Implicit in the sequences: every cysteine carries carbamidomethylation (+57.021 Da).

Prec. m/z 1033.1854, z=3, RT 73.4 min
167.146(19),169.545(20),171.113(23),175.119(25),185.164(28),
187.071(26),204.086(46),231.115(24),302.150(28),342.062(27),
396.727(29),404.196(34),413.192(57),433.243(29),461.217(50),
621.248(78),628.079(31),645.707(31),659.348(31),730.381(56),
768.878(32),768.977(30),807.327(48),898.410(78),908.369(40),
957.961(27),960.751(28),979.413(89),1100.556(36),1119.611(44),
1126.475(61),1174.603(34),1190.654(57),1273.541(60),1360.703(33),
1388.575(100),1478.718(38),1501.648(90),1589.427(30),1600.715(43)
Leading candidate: ADLDGQLTKASGKLVVLDFFATWCGPCK (good)
PTMs: only the fixed ones
Precursor mass error: -2.2 ppm
Cleavages seen: 13 of 27
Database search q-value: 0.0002
From protein: Thioredoxin-2 (Trx2, Q9V429)
Order not fixed by the main ion series: A1-D2, L3-S11, G12-V15, P26-K28
Marked peaks: 1388.58 y11, 1501.65 y12, 979.41 y8, 621.25 y5, 1126.48 y9, 1273.54 y10, 461.22 y4, 807.33 y6, 1600.72 y13, 908.37 y7, 1100.56 b11, 404.20 y3, 187.07 b2, 231.12 y4++

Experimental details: Sample: Drosophila melanogaster. Experimental condition: material: ovary; extract: streptavidin-enriched biotinylated peptides. Peptides were generated by digestion with trypsin. MS2 spectra: HCD, acquired on Orbitrap Eclipse.